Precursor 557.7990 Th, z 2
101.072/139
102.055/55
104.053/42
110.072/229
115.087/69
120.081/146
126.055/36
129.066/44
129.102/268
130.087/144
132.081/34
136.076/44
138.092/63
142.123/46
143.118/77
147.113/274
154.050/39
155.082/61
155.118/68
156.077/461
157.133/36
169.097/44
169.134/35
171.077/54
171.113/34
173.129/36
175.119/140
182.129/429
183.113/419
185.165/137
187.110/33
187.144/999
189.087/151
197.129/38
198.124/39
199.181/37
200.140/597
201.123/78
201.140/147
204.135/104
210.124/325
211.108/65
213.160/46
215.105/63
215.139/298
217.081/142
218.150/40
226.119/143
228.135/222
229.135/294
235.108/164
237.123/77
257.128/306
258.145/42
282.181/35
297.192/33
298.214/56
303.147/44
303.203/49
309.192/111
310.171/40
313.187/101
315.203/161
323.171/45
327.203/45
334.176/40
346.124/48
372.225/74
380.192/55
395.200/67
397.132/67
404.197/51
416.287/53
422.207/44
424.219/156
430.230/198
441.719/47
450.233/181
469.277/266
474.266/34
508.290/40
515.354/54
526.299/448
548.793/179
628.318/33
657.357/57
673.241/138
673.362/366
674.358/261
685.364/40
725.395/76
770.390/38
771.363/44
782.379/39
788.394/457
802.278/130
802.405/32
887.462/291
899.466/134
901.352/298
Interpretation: QVVN(deam)FGPGPAK (99%)
Modifications: deamidation on N4; Share of listed intensity explained: 38%; Protein match: Phosphoserine aminotransferase (PSAT1, Q9Y617); Position in protein: 6-16; Measured neutral mass: 1113.583 Da; Order taken from the database: Q1-V2
Ions assigned: 147.113 [y1], 218.150 [y2], 315.203 [y3], 372.225 [y4], 469.277 [y5], 526.299 [y6], 673.362 [y7], 788.394 [y8], 887.462 [y9], 228.135 [b2], 327.203 [b3], 129.102 [y1-18], 130.087 [y1-17], 201.123 [y2-17], 297.192 [y3-18], 771.363 [y8-17], 210.124 [b2-18], 211.108 [b2-17], 309.192 [b3-18], 424.219 [b4-18], 782.379 [b8-18], 101.072 [a1], 200.140 [a2], 548.793 [precursor-18^2+], 226.119 [internal GPA], 323.171 [internal PGPA], 120.081 [immonium F]

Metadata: Material from Homo sapiens was analysed. Conditions of this sample: method: Q Exactive, LC-MS/MS. The digestion used trypsin. Fragmentation used: HCD.